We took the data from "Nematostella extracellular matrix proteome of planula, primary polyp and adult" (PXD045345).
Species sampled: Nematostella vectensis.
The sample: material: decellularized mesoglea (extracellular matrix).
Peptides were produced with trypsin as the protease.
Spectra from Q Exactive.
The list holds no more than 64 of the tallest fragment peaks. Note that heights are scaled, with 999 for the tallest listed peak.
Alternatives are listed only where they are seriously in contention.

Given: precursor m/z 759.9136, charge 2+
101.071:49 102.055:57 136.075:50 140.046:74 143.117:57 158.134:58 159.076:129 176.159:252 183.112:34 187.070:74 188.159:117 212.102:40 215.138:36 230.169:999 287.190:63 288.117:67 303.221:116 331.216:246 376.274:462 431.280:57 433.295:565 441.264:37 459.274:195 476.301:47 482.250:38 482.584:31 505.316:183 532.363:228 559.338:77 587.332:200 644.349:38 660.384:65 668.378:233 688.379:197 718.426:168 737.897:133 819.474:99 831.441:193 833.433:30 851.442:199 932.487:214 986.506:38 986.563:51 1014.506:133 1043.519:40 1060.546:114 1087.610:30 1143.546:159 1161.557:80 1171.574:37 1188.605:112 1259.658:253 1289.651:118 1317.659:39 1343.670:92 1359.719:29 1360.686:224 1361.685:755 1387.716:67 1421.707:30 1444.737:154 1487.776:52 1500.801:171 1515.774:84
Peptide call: [+229.1629]-TQQTYYEK[+229.1629] (prob. 0.99)
Modified residues: a TMT 6/10/11-plex tag on the N-terminus and a TMT 6/10/11-plex tag on K8; Elemental formula: C63[13C]8H109N13[15N]2O21; Calculated mass: 1517.8132 Da; Precursor mass error: -0.3 ppm; Precursor neutral mass: 1517.813 Da; Order not shown by the fragments: none
Peak labels:
immonium Q: 101.071
immonium E: 102.055
immonium Y: 136.075
cleaved tag: 230.169
a1: 303.221
b1: 331.216
y1: 376.274
a2: 431.280
b2-H2O: 441.264
b2: 459.274
y2: 505.316
a3: 559.338
b3: 587.332
a4: 660.384
y3: 668.378
b4: 688.379
y4: 831.441
b5-H2O: 833.433
b5: 851.442
y5: 932.487
a6: 986.506
b6: 1014.506
y6-NH3: 1043.519
y6: 1060.546
b7: 1143.546
y7-NH3: 1171.574
y7: 1188.605